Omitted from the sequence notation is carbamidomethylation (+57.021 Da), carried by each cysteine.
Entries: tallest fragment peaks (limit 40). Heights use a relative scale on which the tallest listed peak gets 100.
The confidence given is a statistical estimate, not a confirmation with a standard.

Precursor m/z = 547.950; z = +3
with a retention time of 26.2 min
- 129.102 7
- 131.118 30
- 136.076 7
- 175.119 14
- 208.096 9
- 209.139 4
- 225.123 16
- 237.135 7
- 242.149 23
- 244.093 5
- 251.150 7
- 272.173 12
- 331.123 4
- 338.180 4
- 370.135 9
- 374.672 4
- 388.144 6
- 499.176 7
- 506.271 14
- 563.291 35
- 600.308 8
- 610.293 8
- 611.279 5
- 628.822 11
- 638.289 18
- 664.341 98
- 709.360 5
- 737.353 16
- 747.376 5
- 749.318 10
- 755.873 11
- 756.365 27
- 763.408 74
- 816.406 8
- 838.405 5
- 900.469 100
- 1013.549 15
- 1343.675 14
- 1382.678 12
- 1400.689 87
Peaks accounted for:
- 136.076: imm(Y)
- 175.119: y1
- 209.139: int(HV-CO)
- 225.123: b2-NH3
- 237.135: int(HV)
- 242.149: b2
- 244.093: int(GGE)
- 251.150: int(IH)
- 331.123: int(SGGE)
- 338.180: y2
- 506.271: y4
- 563.291: y5
- 600.308: y11(2+)
- 611.279: b7-H2O
- 628.822: y12(2+)
- 664.341: y6
- 755.873: y15-H2O(2+)
- 756.365: y15-NH3(2+)
- 763.408: y7
- 900.469: y8
- 1013.549: y9
- 1343.675: y13
- 1382.678: y14-H2O
- 1400.689: y14
First choice: IQGSGGEIHVTGPAYR
Estimated confidence: 0.99
PTMs: none | Chemical formula: C71H112N22O23 | Calculated mass: 1640.8271 Da | Backbone bonds with an ion: 12 of 15 | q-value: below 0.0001 | Protein's organism: Sordaria macrospora | Neutral mass: 1640.828 Da

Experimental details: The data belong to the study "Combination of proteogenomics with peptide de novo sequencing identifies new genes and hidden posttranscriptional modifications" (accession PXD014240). Source organism: Sordaria macrospora. Experimental condition: strain: R19027 (wild type); genotype: wild type; genome: PRJNA391581; material: mycelium; time: 7 days; medium: BMM liquid medium; method: trypsin digestion, pH 8. Peptides were generated by digestion with trypsin.